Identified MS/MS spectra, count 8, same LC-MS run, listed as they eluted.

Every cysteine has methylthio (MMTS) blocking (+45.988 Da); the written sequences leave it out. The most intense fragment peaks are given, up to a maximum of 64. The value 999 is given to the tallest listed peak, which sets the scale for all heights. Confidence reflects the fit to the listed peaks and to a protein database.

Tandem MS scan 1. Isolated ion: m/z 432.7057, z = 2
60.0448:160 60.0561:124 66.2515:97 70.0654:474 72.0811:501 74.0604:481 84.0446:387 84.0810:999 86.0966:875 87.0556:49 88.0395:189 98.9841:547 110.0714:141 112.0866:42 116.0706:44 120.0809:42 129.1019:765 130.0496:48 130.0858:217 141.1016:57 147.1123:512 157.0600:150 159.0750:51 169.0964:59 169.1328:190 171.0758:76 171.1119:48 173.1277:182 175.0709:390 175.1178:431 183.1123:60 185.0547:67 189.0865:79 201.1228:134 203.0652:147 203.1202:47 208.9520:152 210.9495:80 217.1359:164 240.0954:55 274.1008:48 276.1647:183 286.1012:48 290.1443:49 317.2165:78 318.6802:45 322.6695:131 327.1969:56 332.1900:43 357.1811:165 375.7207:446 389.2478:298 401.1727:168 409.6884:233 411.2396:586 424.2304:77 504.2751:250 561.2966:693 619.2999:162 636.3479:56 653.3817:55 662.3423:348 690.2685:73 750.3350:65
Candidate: DSTGDITR [0.99]
Peak annotations: 60.0448: immonium S | 74.0604: immonium T | 86.0966: immonium L/I | 88.0395: a1 | 112.0866: immonium R-NH3 | 175.0709: a2 | 175.1178: y1 | 185.0547: b2-H2O | 203.0652: b2 | 274.1008: int TGD | 276.1647: y2 | 286.1012: b3-H2O | 322.6695: y6-H2O(2+) | 389.2478: y3 | 504.2751: y4 | 561.2966: y5 | 662.3423: y6

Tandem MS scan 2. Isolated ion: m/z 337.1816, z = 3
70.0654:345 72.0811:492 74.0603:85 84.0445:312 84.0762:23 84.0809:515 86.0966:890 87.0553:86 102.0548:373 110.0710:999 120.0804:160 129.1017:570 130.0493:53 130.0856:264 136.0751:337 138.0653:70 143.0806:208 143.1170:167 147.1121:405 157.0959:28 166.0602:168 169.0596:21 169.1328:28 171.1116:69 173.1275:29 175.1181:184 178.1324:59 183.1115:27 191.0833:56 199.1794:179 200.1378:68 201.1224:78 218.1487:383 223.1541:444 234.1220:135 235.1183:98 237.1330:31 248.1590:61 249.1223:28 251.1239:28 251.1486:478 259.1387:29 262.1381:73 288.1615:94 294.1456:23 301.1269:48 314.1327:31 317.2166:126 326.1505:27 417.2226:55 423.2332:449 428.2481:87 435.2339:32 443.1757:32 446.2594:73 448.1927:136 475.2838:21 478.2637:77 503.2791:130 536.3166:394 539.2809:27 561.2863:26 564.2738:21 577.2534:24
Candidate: IHPSEEVAK [0.99]
Peak annotations: 70.0654: immonium P | 72.0811: immonium V | 74.0603: y1(2+) | 84.0445: immonium E-H2O | 84.0809: immonium K-NH3 | 86.0966: immonium L/I | 102.0548: immonium E | 110.0710: immonium H | 129.1017: y1-H2O | 130.0856: y1-NH3 | 143.1170: int VA-CO | 147.1121: y1 | 171.1116: int VA | 200.1378: y2-H2O | 201.1224: y2-NH3 | 218.1487: y2 | 223.1541: a2 | 235.1183: int HP | 251.1486: b2 | 314.1327: int PSE | 317.2166: y3 | 417.2226: b4-H2O | 428.2481: y4-H2O | 435.2339: b4 | 443.1757: int PSEE | 446.2594: y4 | 564.2738: b5

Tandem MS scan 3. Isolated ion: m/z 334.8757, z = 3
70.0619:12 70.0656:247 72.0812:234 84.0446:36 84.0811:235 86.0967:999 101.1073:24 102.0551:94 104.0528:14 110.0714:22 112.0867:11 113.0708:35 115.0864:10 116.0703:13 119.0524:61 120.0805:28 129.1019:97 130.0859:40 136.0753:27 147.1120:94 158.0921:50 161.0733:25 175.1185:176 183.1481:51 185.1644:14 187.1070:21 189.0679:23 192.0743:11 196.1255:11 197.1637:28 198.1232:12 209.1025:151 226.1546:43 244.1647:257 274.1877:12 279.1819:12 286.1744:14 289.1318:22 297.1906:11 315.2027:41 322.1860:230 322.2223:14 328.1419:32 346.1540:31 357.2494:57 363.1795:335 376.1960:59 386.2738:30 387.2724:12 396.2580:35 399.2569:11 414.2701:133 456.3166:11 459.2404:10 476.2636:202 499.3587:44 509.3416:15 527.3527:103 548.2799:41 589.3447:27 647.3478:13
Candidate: KSVVIIGMR [0.99]
Peak annotations: 72.0812: immonium V | 84.0811: immonium K-NH3 | 86.0967: immonium L/I | 101.1073: a1 | 104.0528: immonium M | 112.0867: immonium R-NH3 | 158.0921: y1-NH3 | 161.0733: int GM-CO | 175.1185: y1 | 187.1070: int SV | 189.0679: int GM | 198.1232: b2-H2O | 286.1744: int SVV | 289.1318: y2-NH3 | 297.1906: b3-H2O | 315.2027: b3 | 346.1540: y3-NH3 | 363.1795: y3 | 386.2738: a4 | 396.2580: b4-H2O | 399.2569: int SVVI | 414.2701: b4 | 459.2404: y4-NH3 | 476.2636: y4 | 499.3587: a5 | 509.3416: b5-H2O | 527.3527: b5 | 589.3447: y5
Looks chimeric with: AHIPEVLPK/3 at m/z 335.20, with 147.1120: y1 | 209.1025: b2 | 244.1647: y2 | 322.1860: b3 | 357.2494: y3 | 456.3166: y4 | 548.2799: b5 | 647.3478: b6

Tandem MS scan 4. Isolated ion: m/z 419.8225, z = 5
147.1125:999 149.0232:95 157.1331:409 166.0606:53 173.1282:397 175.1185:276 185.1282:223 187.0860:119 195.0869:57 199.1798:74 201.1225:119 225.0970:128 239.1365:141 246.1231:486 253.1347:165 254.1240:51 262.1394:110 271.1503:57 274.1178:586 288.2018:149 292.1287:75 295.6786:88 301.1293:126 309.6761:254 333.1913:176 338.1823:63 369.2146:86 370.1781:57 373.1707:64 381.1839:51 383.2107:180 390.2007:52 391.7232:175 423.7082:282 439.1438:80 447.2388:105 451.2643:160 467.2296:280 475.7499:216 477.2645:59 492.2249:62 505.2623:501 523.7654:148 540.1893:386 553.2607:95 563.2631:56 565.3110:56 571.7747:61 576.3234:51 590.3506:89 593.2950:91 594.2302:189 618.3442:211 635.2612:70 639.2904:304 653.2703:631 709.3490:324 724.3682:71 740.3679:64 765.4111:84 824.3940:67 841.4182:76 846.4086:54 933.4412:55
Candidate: NRPHLFQGVISHGVYQDK [0.99]
Peak annotations: 147.1125: y1 | 173.1282: int IS-CO | 195.0869: int HG | 201.1225: int IS | 225.0970: int SH | 253.1347: b4(2+) | 254.1240: b2-NH3 | 262.1394: y2 | 271.1503: b2 | 292.1287: int YQ | 309.6761: b5(2+) | 338.1823: int ISH | 373.1707: y3-NH3 | 383.2107: b6(2+) | 390.2007: y3 | 423.7082: y7(2+) | 447.2388: b7(2+) | 475.7499: b8(2+) | 477.2645: a4 | 505.2623: b4 | 523.7654: y9(2+) | 553.2607: y4 | 590.3506: a5 | 593.2950: y11-NH3(2+) | 618.3442: b5 | 709.3490: y6 | 765.4111: b6 | 846.4086: y7 | 933.4412: y8

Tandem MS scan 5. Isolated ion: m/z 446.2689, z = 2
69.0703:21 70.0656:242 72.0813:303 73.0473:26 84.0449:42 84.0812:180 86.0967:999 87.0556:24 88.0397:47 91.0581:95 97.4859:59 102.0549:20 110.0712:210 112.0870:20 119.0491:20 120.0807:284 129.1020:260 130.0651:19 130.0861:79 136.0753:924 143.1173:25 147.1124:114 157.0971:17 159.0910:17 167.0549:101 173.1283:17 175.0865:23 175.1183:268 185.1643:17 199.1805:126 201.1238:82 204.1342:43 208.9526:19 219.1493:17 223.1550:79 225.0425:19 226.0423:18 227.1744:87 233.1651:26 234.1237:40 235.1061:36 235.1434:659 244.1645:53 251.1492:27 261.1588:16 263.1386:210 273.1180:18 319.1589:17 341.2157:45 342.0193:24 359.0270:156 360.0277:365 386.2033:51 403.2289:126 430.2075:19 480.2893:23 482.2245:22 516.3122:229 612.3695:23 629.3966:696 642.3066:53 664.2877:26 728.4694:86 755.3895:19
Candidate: YVLLLDR [0.98]
Peak annotations: 72.0813: immonium V | 86.0967: immonium L/I | 88.0397: immonium D | 112.0870: immonium R-NH3 | 136.0753: immonium Y | 175.1183: y1 | 199.1805: int LL-CO | 227.1744: int LL | 235.1434: a2 | 263.1386: b2 | 273.1180: y2-NH3 | 386.2033: y3-NH3 | 403.2289: y3 | 516.3122: y4 | 612.3695: y5-NH3 | 629.3966: y5 | 728.4694: y6

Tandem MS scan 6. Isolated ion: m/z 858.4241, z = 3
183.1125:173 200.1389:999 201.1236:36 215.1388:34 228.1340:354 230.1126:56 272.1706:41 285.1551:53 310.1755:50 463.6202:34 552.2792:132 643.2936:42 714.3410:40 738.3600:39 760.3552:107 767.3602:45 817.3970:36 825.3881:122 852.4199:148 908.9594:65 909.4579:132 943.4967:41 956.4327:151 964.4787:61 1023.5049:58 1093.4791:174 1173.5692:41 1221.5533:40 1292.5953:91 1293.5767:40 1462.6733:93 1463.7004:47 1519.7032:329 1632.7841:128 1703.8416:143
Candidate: NIGNETQIAIGGLAQHMSWNQYK [0.99]
Peak annotations: 200.1389: a2 | 228.1340: b2 | 230.1126: int TQ | 285.1551: b3 | 310.1755: y2 | 552.2792: y4 | 738.3600: y5 | 760.3552: y13(2+) | 825.3881: y6 | 852.4199: y15(2+) | 908.9594: y16(2+) | 909.4579: b18-H2O(2+) | 956.4327: y7 | 964.4787: y17-NH3(2+) | 1023.5049: y18(2+) | 1093.4791: y8 | 1173.5692: y21(2+) | 1221.5533: y9 | 1292.5953: y10 | 1462.6733: y12 | 1519.7032: y13 | 1632.7841: y14 | 1703.8416: y15

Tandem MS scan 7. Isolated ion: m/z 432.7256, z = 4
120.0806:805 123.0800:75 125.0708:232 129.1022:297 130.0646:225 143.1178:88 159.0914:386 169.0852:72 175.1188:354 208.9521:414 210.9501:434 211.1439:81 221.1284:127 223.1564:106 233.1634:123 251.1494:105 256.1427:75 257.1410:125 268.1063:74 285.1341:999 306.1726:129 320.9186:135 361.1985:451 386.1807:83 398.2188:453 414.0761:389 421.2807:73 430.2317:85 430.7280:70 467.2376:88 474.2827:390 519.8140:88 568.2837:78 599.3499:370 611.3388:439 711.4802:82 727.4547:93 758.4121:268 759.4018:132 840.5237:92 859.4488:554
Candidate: FHLSTPWTFHIWR [0.99]
Peak annotations: 120.0806: immonium F | 159.0914: immonium W | 175.1188: y1 | 223.1564: int HL-CO | 251.1494: int HL | 257.1410: a2 | 285.1341: b2 | 306.1726: y4(2+) | 361.1985: y2 | 386.1807: int TFH | 398.2188: b3 | 430.2317: y6(2+) | 467.2376: b4-H2O | 474.2827: y3 | 568.2837: b5-H2O | 611.3388: y4 | 758.4121: y5 | 859.4488: y6

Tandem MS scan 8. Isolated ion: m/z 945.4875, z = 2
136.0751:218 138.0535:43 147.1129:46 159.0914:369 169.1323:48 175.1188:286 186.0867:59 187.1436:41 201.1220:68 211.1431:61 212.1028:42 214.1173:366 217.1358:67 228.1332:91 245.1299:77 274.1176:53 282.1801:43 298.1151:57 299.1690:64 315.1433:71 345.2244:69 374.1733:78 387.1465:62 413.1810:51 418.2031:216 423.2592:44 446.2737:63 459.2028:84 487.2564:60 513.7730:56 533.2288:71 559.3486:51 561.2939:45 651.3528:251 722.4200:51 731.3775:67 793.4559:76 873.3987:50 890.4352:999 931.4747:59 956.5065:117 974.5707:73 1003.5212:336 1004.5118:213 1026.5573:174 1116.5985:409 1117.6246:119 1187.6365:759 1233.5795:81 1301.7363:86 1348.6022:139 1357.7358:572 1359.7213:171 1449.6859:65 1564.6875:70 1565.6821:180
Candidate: MSWQGIALLPFIDQDR [0.90]
Peak annotations: 159.0914: immonium W | 175.1188: y1 | 186.0867: int QG | 211.1431: int LP | 245.1299: int PF | 274.1176: int SW | 299.1690: int QGI | 315.1433: int WQ | 387.1465: b3-H2O | 418.2031: y3 | 533.2288: y4 | 873.3987: y7-NH3 | 890.4352: y7 | 1003.5212: y8 | 1116.5985: y9 | 1187.6365: y10 | 1357.7358: b12

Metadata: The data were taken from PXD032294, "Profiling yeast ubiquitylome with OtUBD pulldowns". Organism of origin: Saccharomyces cerevisiae. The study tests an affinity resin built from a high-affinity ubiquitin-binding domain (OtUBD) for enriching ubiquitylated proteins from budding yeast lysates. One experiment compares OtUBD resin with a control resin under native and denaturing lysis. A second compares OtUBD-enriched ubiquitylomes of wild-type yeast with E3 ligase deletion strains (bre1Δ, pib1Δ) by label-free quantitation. Conditions of this sample: material: whole cell lysate, affinity pulldown eluate; medium: YPD; time: mid-exponential phase. Protease: trypsin. Instrument of acquisition: Q Exactive.